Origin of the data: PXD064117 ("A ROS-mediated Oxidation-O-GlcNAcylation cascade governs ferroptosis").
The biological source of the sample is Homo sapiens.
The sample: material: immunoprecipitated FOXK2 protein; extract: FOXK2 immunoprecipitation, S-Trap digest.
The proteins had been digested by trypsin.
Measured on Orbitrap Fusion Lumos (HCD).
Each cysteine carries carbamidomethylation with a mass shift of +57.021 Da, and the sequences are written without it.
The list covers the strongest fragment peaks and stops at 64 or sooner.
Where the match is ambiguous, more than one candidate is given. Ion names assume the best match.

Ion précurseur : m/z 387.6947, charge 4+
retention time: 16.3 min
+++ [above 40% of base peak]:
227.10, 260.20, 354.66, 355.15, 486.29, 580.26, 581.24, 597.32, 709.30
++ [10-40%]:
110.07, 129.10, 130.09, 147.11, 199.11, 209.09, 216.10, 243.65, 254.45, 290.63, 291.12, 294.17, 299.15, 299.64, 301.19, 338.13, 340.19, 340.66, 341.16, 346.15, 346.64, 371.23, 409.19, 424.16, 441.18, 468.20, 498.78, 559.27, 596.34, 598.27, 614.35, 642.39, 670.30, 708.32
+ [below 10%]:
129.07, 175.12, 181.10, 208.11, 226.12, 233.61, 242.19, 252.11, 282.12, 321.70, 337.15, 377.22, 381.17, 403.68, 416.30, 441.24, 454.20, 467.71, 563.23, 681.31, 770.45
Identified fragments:
- y1 +K, 147.11
- y2 +L, 260.20
- y4 +PE, 486.29
- y4(2+), 243.65
- y5 +Q, 614.35
- b2 +RH, 294.17
- b5 +NGD, 580.26
- b5(2+), 290.63
- b6 +Q, 708.32
- b6(2+), 354.66
- b8(2+) +PE, 467.71
- y1-18, 129.10
- y1-17, 130.09
- y2-18, 242.19
- y3-18, 371.23
- y5-18, 596.34
- y5-17, 597.32
- b5-17, 563.23
- b5-17(2+), 282.12
- b6-17(2+), 346.15
- internal PEL, 340.19
- internal HNGD, 424.16
- immonium H, 110.07
ID: RHNGDQPEQPELK
Match probability: 0.99
Elemental formula: C64H102N22O23
Calculated monoisotopic mass: 1546.7488 Da
Precursor error: +0.6 ppm
Share of listed intensity explained: 40%
Backbone bonds with an ion: 7 of 12
Observed mass: 1546.750 Da
Order not fixed by the main ion series: R1-H2, N3-D5, P7-E8, P10-E11